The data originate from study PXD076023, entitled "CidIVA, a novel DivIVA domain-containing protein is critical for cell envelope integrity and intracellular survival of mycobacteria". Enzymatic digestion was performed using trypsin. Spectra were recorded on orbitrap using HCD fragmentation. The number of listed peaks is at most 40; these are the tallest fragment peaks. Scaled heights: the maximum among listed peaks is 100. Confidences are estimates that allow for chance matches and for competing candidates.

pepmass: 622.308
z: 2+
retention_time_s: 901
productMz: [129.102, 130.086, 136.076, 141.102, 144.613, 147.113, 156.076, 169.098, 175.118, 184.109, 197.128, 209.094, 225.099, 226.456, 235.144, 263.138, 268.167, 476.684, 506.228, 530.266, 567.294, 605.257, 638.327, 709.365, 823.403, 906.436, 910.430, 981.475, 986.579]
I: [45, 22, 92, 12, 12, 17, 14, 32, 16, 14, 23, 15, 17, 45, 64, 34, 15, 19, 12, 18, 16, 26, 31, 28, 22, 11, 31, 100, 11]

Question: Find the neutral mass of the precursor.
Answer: Taking the proton mass 1.00728 off the m/z and then multiplying by 2 gives 1242.601 Da.

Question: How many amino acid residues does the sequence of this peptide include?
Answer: Length: 12 residues.

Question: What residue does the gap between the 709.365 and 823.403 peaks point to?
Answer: gap=114.038; residue=asparagine (N); residue mass=114.043

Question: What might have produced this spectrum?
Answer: YVASNAAYSAAR
Estimated confidence: 0.99

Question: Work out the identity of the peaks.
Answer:
m/z 175.118: y1+
m/z 567.294: y5+
m/z 638.327: y6+
m/z 709.365: y7+
m/z 823.403: y8+
m/z 910.430: y9+
m/z 981.475: y10+
m/z 263.138: b2+
m/z 235.144: a2+
m/z 136.076: immonium Y

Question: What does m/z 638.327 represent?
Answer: The peak at m/z 638.327 is assigned to y6+, which represents the last 6 residues (AYSAAR), charge 1+.

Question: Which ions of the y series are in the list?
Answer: y1, y5, y6, y7, y8, y9 and y10.